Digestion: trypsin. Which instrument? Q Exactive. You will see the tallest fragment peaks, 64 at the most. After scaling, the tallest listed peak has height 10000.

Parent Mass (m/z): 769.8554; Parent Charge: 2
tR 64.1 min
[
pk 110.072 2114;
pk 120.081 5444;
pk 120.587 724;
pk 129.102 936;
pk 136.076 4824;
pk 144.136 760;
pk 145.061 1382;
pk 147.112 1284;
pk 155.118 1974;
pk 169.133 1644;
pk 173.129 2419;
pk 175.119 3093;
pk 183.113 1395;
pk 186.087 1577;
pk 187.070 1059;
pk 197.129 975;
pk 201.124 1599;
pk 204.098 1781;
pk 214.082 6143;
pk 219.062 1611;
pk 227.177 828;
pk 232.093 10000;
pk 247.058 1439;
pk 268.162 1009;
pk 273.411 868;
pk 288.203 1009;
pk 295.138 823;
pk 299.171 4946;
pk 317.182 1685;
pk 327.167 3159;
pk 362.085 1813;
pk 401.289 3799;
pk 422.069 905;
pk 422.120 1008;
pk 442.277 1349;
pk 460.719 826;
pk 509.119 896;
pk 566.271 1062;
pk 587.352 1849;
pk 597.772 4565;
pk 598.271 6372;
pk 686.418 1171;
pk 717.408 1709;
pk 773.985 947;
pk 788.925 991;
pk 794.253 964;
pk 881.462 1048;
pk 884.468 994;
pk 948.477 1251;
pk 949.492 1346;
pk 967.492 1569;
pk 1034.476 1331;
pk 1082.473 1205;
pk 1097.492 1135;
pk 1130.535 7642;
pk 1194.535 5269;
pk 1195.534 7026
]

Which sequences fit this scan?
SGSIPC[+45.9877]DM[+15.9949]VADILR
Conf.: near certain

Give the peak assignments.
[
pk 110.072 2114 n/a;
pk 120.081 5444 n/a;
pk 120.587 724 n/a;
pk 129.102 936 n/a;
pk 136.076 4824 n/a;
pk 144.136 760 n/a;
pk 145.061 1382 b2;
pk 147.112 1284 n/a;
pk 155.118 1974 n/a;
pk 169.133 1644 n/a;
pk 173.129 2419 n/a;
pk 175.119 3093 y1;
pk 183.113 1395 n/a;
pk 186.087 1577 n/a;
pk 187.070 1059 n/a;
pk 197.129 975 n/a;
pk 201.124 1599 n/a;
pk 204.098 1781 a3;
pk 214.082 6143 b3-H2O;
pk 219.062 1611 n/a;
pk 227.177 828 n/a;
pk 232.093 10000 b3;
pk 247.058 1439 n/a;
pk 268.162 1009 n/a;
pk 273.411 868 n/a;
pk 288.203 1009 y2;
pk 295.138 823 n/a;
pk 299.171 4946 n/a;
pk 317.182 1685 n/a;
pk 327.167 3159 b4-H2O;
pk 362.085 1813 internal-PC[+45.9877]D;
pk 401.289 3799 y3;
pk 422.069 905 n/a;
pk 422.120 1008 n/a;
pk 442.277 1349 n/a;
pk 460.719 826 n/a;
pk 509.119 896 internal-PC[+45.9877]DM[+15.9949];
pk 566.271 1062 n/a;
pk 587.352 1849 y5;
pk 597.772 4565 y10++;
pk 598.271 6372 y10++ isotope;
pk 686.418 1171 y6;
pk 717.408 1709 n/a;
pk 773.985 947 n/a;
pk 788.925 991 n/a;
pk 794.253 964 n/a;
pk 881.462 1048 n/a;
pk 884.468 994 n/a;
pk 948.477 1251 y8;
pk 949.492 1346 n/a;
pk 967.492 1569 n/a;
pk 1034.476 1331 n/a;
pk 1082.473 1205 n/a;
pk 1097.492 1135 y9;
pk 1130.535 7642 y10-CH4SO;
pk 1194.535 5269 y10;
pk 1195.534 7026 y10 isotope
]

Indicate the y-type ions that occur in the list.
y1, y2, y3, y5, y6, y8, y9 and y10.

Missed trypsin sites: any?
It has none.